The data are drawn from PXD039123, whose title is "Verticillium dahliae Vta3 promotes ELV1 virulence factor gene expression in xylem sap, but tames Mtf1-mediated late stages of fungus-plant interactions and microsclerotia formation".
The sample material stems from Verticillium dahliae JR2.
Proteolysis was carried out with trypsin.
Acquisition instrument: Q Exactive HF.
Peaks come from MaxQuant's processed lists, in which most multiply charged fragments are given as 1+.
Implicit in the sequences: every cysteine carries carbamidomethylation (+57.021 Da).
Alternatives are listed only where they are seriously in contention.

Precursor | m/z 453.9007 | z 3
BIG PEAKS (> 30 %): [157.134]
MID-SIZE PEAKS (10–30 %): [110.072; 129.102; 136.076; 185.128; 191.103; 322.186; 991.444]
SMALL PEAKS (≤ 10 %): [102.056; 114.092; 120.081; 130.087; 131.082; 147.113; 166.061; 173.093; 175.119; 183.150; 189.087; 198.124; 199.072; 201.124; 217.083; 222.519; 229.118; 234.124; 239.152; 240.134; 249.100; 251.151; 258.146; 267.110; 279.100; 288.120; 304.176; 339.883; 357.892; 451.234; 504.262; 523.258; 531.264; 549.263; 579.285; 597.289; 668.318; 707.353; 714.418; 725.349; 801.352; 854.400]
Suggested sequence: AIAIHEQKYDTA
Reliability: 0.99
PTMs: none; Molecular formula: C60H94N16O20; Precursor error: -2.0 ppm; Matched intensity: 79%; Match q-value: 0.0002; Organism: Verticillium dahliae
Fragment assignments: 157.134 is a2+ | 110.072 is imm(H) | 991.444 is y8+ | 185.128 is b2+ | 136.076 is imm(Y) | 191.103 is y2+ | 322.186 is internal AIH | 217.083 is internal DT | 267.110 is internal HE | 597.289 is y5+ | 579.285 is y5-H2O+ | 173.093 is y2-H2O+ | 279.100 is internal YD | 189.087 is internal DT-CO | 854.400 is y7+ | 251.151 is internal IH | 288.120 is y3-H2O+ | 725.349 is y6+ | 451.234 is internal AIHE | 102.056 is imm(E) | 249.100 is internal HE-H2O | 199.072 is internal DT-H2O